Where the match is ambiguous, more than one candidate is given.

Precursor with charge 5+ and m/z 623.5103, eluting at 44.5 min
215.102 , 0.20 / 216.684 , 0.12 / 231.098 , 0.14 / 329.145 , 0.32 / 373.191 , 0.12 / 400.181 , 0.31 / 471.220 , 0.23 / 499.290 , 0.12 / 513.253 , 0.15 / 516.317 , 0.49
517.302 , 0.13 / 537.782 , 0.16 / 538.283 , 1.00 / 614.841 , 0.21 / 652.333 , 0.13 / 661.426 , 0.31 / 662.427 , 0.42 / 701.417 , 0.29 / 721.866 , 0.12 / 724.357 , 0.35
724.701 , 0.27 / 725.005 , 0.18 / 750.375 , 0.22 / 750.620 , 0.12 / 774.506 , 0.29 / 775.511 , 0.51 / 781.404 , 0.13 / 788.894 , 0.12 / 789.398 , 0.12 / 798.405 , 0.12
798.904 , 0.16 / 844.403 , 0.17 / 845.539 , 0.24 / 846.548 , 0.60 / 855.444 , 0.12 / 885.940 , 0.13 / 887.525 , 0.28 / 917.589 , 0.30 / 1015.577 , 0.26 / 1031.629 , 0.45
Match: NNRQPYAVSELAGHQTSAESWGTGRAVAR
How sure: uncertain
Neutral mass: 3112.515 Da
Fragment matches: 788.894 is y15²⁺; 885.940 is y17²⁺ +GH; 652.333 is y19³⁺ +LA; 724.357 is y21³⁺ +SE; 513.253 is b4; 844.403 is b7 +PYA; 789.398 is y15²⁺ iso1

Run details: The sample under study is from Mus musculus. The sample: strain: NRAS-mutated mouse melanoma cells; material: cultured melanoma cells; medium: HAM F-12 with 10% fetal bovine serum; extract: anti-ARAF immunoprecipitation, on-bead tryptic digest. Enzymatic digestion was performed using trypsin. MS instrument: Q Exactive HF-X | fragmentation: HCD.